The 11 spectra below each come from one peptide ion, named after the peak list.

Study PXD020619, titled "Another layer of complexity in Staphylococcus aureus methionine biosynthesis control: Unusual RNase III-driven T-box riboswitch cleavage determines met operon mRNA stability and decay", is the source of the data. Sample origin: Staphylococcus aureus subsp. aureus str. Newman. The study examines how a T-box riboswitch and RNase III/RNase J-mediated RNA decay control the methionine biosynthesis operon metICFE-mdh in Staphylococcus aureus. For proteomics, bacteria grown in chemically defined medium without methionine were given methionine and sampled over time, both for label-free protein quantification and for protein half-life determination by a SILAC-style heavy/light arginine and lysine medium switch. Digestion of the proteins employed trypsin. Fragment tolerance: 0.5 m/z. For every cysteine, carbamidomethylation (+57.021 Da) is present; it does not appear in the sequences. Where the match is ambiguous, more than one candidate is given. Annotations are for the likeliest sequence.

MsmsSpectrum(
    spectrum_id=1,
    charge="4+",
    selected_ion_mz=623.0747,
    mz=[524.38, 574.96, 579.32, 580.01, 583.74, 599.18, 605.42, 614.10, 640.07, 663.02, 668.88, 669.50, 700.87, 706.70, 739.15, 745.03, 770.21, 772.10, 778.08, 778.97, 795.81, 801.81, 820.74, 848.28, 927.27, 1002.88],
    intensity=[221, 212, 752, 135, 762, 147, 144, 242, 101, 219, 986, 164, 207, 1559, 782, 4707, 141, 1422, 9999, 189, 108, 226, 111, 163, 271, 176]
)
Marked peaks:
y4 524.38
y18+++ 668.88
y19+++ +L 706.70
y20+++ +D 745.03
y21+++ +V 778.08
b18++ 927.27
b11-H2O++ 583.74
Top candidate: SAVDLPIHLHTHDTSGNGLLTYK (good, 90%)
Intensity explained: 77%
Residues the ladder does not order: S1-A2, P6-G18, L20-K23

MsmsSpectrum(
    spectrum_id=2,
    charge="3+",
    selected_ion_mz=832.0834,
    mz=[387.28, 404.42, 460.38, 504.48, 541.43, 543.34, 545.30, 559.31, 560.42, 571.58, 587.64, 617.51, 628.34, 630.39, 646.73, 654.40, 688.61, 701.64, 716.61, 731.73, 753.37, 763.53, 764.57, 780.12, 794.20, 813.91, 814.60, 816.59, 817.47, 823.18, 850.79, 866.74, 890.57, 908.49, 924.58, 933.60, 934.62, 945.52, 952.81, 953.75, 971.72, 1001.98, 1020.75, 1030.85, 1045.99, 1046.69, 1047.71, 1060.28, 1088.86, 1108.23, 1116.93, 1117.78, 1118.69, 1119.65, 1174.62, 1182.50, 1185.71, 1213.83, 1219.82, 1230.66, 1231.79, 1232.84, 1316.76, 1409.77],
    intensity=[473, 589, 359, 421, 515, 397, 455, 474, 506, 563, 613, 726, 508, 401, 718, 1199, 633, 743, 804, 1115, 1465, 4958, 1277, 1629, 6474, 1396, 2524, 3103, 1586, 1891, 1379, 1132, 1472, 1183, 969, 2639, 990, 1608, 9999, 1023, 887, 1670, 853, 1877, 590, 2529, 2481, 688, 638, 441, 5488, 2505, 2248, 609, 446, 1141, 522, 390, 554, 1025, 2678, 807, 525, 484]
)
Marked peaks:
y4 404.42
y7 +PFD 763.53
y9 +VA 933.60
y10 +I 1046.69
y15++ 794.20
y16++ +I 850.79
y18++ +GF 952.81
y19++ +V 1001.98
y20++ +G 1030.85
y22++ +GD 1116.93
y23++ +M 1182.50
b9 908.49
b17++ 866.74
b20++ +PFD 1045.99
b23++ +GTV 1174.62
y4-NH3 387.28
y8-H2O 816.59
b7-H2O 630.39
b9-H2O 890.57
y7 isotope 764.57
y8-H2O isotope 817.47
y9 isotope 934.62
Top candidate: MMGDGVGFIPEKGEIVAPFDGTVK (firm, 99%)
Intensity explained: 55%
Residues the ladder does not order: G3-D4, G7-F8, P10-E14, V16-A17, P18-D20, G21-V23

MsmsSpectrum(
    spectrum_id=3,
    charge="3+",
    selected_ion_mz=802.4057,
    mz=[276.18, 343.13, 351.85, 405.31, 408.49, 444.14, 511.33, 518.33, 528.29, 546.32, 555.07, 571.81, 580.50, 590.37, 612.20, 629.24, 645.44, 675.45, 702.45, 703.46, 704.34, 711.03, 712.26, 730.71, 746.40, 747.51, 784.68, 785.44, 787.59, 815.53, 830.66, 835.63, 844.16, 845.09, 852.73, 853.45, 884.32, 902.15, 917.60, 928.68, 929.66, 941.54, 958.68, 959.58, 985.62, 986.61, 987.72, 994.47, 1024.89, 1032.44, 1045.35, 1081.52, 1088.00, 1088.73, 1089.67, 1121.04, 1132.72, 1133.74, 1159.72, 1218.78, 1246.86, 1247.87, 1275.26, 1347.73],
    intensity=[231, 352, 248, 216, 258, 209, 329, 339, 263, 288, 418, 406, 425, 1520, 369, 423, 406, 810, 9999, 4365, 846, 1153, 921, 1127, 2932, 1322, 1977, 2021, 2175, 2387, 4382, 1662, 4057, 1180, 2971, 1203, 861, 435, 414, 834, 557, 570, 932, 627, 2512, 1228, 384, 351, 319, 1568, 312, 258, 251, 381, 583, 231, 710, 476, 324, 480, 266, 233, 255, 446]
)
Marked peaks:
y2 +TR 276.18
y3 +E 405.31
y4 +L 518.33
y6 +PS 702.45
y6++ 351.85
y7 +L 815.53
y8 +L 928.68
y9 +G 985.62
y10 +F 1132.72
y11 +N 1246.86
y15++ 830.66
b6 746.40
b10 1159.72
b10++ 580.50
b12++ +NF 711.03
b15++ +GLL 852.73
a5 590.37
b13-H2O++ or b13-NH3++ 730.71
y6 isotope 703.46
b6 isotope 747.51
y8 isotope 929.66
y9 isotope 986.61
y10 isotope 1133.74
y11 isotope 1247.87
Top candidate: NNKNFQPMNANFGLLPSLETR (firm, 99%)
Intensity explained: 57%
Residues the ladder does not order: N1-Q6, P7-A10, P16-S17, T20-R21

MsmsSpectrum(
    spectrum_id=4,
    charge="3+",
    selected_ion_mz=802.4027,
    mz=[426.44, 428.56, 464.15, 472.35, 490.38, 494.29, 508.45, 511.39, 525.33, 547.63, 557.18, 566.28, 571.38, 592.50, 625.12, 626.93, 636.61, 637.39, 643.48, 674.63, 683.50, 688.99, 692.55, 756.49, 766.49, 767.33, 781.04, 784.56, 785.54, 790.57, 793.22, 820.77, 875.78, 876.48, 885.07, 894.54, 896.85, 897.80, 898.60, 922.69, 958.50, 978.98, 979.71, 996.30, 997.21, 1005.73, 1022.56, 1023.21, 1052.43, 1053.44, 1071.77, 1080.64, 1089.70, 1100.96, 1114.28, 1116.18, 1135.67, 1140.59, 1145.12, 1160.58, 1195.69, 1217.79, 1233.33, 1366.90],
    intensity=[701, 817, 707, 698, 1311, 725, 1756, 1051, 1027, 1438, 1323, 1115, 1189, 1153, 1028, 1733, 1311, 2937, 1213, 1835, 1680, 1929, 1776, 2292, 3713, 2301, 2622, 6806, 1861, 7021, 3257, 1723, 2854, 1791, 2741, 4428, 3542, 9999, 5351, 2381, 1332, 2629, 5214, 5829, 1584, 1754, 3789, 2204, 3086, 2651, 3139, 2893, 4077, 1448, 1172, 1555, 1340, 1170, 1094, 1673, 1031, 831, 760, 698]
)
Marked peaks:
y4 490.38
y5 +F 637.39
y6 +E 766.49
y7 +Q 894.54
y8 +Q 1022.56
y9 +L 1135.67
y10++ +L 625.12
y19++ 1089.70
b13++ 692.55
b14++ +Q 756.49
b15++ +Q 820.77
b16++ +E 885.07
b17++ +F 958.50
b18++ +E 1023.21
b20++ +DA 1116.18
y4-H2O 472.35
b5-NH3 426.44
b12-H2O++ 626.93
b13-NH3 1366.90
b13-H2O++ 683.50
b19-H2O++ 1071.77
b19++ or y19-H2O++ 1080.64
y6 isotope 767.33
Top candidate: QVGTGTQKVEELLQQEFEDAR (firm, 99%)
Intensity explained: 34%
Residues the ladder does not order: Q1-V2, G3-E11, D19-A20

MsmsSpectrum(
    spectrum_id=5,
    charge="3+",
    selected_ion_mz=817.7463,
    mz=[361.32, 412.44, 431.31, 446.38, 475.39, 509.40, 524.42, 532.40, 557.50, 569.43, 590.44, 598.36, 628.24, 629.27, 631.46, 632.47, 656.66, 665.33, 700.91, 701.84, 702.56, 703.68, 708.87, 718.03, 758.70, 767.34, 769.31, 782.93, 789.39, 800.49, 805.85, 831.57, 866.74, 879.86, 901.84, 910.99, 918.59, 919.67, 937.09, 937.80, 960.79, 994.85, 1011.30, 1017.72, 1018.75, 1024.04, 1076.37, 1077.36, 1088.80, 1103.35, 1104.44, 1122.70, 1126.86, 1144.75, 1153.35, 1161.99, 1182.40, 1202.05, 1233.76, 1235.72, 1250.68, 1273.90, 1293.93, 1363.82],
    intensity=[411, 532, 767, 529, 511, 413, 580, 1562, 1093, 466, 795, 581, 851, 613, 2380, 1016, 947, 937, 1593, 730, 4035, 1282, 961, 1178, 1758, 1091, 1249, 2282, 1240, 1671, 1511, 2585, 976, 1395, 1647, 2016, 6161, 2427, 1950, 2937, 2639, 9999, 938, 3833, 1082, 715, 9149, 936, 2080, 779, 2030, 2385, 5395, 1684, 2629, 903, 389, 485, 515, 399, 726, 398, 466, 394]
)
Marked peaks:
y4 431.31
y5 +T 532.40
y6 +V 631.46
y7 +A 702.56
y8 +E 831.57
y9 +S 918.59
y10 +V 1017.72
y10++ 509.40
y11 +A 1088.80
y14++ +AKI 700.91
y17++ +IED 879.86
y18++ +D 937.09
y19++ +D 994.85
y20++ +Y 1076.37
y21++ +T 1126.86
b11 1122.70
b12 +K 1250.68
b13 +I 1363.82
b15++ +AV 767.34
b18++ +SEA 910.99
b19++ +V 960.79
b20++ +T 1011.30
y13-H2O++ 656.66
b5-H2O 446.38
b8-H2O 789.39
b17-H2O++ 866.74
b14++ or y20+++ 718.03
y15++ or b15-H2O++ 758.70
b23++ or y22-H2O++ 1153.35
y6 isotope 632.47
y7 isotope 703.68
y9 isotope 919.67
y10 isotope 1018.75
Top candidate: AGATYDDIEDAKIAVSEAVTNAVK (firm, 99%)
Intensity explained: 72%
Residues the ladder does not order: A1-A3, I8-D10, N21-K24

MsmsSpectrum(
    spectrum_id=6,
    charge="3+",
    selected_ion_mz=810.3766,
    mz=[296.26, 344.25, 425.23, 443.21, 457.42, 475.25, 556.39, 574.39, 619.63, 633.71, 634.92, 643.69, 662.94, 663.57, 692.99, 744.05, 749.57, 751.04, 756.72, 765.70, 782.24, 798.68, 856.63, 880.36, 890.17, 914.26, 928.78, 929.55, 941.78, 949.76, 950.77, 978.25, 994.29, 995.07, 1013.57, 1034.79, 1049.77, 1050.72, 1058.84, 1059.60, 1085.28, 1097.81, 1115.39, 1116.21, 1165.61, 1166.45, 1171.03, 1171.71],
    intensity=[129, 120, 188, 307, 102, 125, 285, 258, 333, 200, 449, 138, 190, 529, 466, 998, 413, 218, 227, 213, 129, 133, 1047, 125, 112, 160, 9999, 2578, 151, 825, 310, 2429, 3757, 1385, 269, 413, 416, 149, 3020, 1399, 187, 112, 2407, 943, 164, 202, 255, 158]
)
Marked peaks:
y9 1034.79
y13++ 751.04
y16++ +PEE 928.78
y16+++ 619.63
y17++ +M 994.29
y18++ +E 1058.84
y19++ +I 1115.39
y19+++ 744.05
b4 443.21
b5 +M 574.39
b5-H2O 556.39
Top candidate: VTIEMPEEYMGDIMGDVTSRR (good, 90%)
Intensity explained: 56%
Residues the ladder does not order: V1-T2, P6-E8, Y9-D12, I13-R21

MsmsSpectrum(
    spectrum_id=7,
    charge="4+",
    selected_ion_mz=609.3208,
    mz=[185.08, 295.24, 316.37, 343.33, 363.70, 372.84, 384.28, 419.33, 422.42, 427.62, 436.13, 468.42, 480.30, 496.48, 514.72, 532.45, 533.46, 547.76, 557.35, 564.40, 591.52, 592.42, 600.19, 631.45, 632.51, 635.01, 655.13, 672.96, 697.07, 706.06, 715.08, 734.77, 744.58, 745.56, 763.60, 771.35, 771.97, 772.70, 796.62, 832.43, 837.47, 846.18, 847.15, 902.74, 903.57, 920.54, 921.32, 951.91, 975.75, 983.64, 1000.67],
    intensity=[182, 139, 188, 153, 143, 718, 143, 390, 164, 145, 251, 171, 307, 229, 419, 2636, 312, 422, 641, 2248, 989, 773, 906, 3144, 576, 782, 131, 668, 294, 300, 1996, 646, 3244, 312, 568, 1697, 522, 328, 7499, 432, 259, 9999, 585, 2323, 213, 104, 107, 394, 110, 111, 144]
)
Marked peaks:
y4 419.33
y5 +I 532.45
y6 +V 631.45
y7 +I 744.58
y7++ 372.84
b13++ 715.08
b14++ +Y 796.62
b15++ +V 846.18
b15+++ 564.40
b16++ +I 902.74
b13-H2O++ 706.06
y5 isotope 533.46
y6 isotope 632.51
y7 isotope 745.56
Top candidate: NKVTYTPHVDTGDYVIVINASK (good, 90%)
Intensity explained: 71%
Residues the ladder does not order: N1-D13, N19-K22

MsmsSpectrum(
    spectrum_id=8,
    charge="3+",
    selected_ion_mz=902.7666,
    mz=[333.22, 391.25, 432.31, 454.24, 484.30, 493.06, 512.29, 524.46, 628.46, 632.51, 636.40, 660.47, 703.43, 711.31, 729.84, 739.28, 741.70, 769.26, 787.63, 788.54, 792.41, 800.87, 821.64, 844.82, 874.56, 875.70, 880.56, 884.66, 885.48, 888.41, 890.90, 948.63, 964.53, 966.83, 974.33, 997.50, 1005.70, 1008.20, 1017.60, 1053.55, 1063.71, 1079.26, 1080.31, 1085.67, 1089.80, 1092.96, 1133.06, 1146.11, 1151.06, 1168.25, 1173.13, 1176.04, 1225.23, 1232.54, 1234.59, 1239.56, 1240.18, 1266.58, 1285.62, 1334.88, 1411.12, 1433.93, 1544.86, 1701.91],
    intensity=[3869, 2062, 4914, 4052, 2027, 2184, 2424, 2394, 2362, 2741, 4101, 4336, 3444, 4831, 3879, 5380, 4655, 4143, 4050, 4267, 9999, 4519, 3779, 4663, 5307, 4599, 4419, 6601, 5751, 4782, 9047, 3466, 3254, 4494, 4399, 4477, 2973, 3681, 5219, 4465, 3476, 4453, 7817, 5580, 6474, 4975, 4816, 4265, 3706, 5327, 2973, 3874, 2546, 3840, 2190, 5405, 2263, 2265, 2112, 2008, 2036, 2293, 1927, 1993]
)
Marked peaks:
y5 636.40
y7 +GV 792.41
y9 +VN 1005.70
y13++ 741.70
b14++ 787.63
b15 +Q 1701.91
b20++ 1092.96
b23++ +LFS 1266.58
y3-H2O 391.25
b12-H2O++ 632.51
Top candidate: ATSEYETVLETGEYQVNGVNLFSR (good, 90%)
Intensity explained: 15%
Residues the ladder does not order: A1-T11, G12-Y14, V16-N17, G18-V19, L21-S23

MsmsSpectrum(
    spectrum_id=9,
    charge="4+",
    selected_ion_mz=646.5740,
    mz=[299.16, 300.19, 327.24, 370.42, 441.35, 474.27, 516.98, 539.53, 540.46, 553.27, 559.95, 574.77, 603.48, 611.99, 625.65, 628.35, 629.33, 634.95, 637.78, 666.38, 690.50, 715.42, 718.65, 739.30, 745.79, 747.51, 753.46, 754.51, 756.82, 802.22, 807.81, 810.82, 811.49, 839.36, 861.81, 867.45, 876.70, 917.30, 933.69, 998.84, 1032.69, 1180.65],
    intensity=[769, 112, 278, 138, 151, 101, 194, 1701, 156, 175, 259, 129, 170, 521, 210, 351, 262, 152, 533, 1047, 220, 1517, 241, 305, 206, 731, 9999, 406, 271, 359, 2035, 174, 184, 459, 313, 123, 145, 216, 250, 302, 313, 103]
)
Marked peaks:
y7 739.30
y10++ +PIK 539.53
y13++ +DKD 718.65
y18++ 917.30
y18+++ 611.99
y19++ +Y 998.84
y19+++ 666.38
y20+++ +F 715.42
y22+++ +YN 807.81
b2 +YY 327.24
a2 299.16
y21+++ or b13++ 753.46
Top candidate: YYNFYGVGALDKDPIKTGAEYAK (firm, 99%)
Intensity explained: 72%
Residues the ladder does not order: G6-L10, D11-D13, P14-K16, T17-K23

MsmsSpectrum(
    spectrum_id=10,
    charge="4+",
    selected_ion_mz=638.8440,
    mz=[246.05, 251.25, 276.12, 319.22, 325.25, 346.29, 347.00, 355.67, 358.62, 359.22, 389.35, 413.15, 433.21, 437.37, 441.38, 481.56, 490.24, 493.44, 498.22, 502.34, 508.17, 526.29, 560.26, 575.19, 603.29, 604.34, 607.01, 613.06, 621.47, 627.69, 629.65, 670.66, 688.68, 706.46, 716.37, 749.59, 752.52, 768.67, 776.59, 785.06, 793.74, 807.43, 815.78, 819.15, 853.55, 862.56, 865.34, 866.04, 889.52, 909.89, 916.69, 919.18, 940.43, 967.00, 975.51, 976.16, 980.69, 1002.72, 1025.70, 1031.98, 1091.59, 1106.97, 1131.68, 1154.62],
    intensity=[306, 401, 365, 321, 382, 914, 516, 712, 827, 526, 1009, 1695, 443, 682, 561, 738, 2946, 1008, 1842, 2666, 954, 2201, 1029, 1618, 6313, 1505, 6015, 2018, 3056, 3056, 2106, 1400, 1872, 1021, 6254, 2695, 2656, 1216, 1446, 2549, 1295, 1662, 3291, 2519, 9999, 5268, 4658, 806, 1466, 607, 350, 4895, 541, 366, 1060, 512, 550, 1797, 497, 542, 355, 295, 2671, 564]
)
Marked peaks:
y2 +AR 246.05
y4 +DE 490.24
y5 +I 603.29
y6 +L 716.37
y8 +SI 916.69
b7++ 441.38
b13+++ 508.17
b14++ +D 819.15
b15++ +S 862.56
b16++ +I 919.18
b16+++ 613.06
b17++ +L 975.51
b18++ +I 1031.98
b18+++ 688.68
b21+++ +DEA 793.74
y11-H2O++ 621.47
b13-H2O++ 752.52
a6 706.46
b15-H2O++ or a7 853.55
y5 isotope 604.34
Top candidate: VMRPLHFAIIDEVDSILIDEAR (firm, 99%)
Intensity explained: 48%
Residues the ladder does not order: V1-F7, A8-V13, D19-E20

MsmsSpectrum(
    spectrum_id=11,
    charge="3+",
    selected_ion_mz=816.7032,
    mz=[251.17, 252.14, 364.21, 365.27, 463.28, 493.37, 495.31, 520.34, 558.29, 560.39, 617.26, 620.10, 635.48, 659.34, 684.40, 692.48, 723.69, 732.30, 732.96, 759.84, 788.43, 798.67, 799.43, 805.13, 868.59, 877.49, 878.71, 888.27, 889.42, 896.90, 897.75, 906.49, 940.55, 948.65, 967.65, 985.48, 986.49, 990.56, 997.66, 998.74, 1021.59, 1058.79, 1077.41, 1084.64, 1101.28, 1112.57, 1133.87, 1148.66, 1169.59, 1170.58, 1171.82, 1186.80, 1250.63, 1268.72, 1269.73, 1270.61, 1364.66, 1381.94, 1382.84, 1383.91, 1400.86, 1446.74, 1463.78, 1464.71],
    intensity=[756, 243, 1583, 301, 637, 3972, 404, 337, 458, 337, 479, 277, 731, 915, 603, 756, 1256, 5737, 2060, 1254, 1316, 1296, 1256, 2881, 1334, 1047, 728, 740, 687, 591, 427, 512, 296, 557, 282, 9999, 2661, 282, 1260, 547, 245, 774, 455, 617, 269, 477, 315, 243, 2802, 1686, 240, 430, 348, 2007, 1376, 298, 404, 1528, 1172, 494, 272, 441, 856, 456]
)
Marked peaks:
y8 985.48
y9 +V 1084.64
b6 692.48
b8 +IT 906.49
b11 +TNE 1250.63
b12 +N 1364.66
b13 +V 1463.78
b13++ 732.30
y8-H2O 967.65
b5-H2O 560.39
b7-NH3 788.43
b9-NH3 990.56
b13-H2O++ 723.69
y8++ or a4 493.37
y8 isotope 986.49
b13 isotope 1464.71
Top candidate: NYQDGNITTNENVPSYEAQYK (good, 90%)
Intensity explained: 43%
Residues the ladder does not order: N1-N6, I7-T8, T9-E11, P14-K21